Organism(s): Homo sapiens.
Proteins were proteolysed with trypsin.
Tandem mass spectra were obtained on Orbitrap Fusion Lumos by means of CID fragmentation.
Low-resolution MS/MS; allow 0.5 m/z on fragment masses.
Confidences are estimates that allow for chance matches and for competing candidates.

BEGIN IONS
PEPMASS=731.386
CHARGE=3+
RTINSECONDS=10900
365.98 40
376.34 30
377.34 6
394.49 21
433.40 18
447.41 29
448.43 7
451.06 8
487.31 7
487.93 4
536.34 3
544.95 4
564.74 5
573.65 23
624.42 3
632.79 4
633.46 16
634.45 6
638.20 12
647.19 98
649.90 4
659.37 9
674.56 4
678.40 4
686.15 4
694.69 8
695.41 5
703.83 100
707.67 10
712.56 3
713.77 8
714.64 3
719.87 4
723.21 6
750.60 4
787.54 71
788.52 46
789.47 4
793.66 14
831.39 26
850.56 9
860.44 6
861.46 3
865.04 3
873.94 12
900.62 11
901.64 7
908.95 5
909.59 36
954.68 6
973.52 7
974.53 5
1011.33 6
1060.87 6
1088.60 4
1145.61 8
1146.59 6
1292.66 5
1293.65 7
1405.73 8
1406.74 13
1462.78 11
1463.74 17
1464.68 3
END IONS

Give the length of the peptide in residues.
Residue count: 16.

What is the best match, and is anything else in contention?
[TMT6plex]-ENDASNIDGFLGPWAK[TMT6plex]
Probability correct: 99%

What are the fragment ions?
y4^2 = 365.98 | y1 = 376.34 | y1 iso1 = 377.34 | y5^2 = 394.49 | y2 = 447.41 | y2 iso1 = 448.43 | y6^2 = 451.06 | b9^2 = 573.65 | y3 = 633.46 | y3 iso1 = 634.45 | b10^2 = 647.19 | b4 = 659.37 | b11^2 = 703.83 | y4-H2O = 712.56 | y5 = 787.54 | y5 iso1 = 788.52 | b6 = 860.44 | b6 iso1 = 861.46 | y6 = 900.62 | y6 iso1 = 901.64 | b7 = 973.52 | b7 iso1 = 974.53 | b8 = 1088.60 | b9 = 1145.61 | b9 iso1 = 1146.59 | b10 = 1292.66 | b11 = 1405.73 | b12 = 1462.78